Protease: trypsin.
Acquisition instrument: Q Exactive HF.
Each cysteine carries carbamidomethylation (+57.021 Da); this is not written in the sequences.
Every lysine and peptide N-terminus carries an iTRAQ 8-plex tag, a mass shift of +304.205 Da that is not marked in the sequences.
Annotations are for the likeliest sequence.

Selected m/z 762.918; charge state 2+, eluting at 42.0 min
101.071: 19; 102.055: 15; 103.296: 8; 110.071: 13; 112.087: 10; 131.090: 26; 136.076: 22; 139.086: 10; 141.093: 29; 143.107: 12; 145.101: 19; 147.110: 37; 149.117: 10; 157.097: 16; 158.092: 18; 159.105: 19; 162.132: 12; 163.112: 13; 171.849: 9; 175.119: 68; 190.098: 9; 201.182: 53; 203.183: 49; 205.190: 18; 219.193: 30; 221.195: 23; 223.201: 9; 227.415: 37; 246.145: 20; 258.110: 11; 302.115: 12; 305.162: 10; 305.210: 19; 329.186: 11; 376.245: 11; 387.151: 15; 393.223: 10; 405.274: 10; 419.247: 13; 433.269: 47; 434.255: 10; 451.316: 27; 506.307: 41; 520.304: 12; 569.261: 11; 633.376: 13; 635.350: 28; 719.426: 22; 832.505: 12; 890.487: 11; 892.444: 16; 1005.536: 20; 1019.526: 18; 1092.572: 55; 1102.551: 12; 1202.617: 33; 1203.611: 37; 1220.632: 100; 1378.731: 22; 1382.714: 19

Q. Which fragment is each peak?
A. imm(Q) = 101.071 | imm(E) = 102.055 | imm(R-NH3) = 112.087 | y1-NH3 = 158.092 | y1 = 175.119 | y2-NH3 = 305.162 | cleaved tag = 305.210 | int(QEE) = 387.151 | y3 = 393.223 | a1 = 405.274 | b1 = 433.269 | y4 = 506.307 | b2 = 520.304 | b3 = 633.376 | y5 = 635.350 | b5 = 890.487 | y7 = 892.444 | y8 = 1005.536 | b6 = 1019.526 | y9 = 1092.572

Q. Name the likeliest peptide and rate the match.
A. QSLQEELAFR
Probability: 0.99
Other contenders: none in contention

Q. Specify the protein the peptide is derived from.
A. Lamin-B2 (LMNB2, A0A452EGB7), residues 213 to 222 (other genes whose proteins hold it: 1).

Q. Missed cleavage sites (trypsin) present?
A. None were missed.

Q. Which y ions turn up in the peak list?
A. y1, y3, y4, y5, y7, y8 and y9.

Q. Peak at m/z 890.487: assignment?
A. The annotation at m/z 890.487 is b5, which stands for the first 5 residues (QSLQE), charge 1+.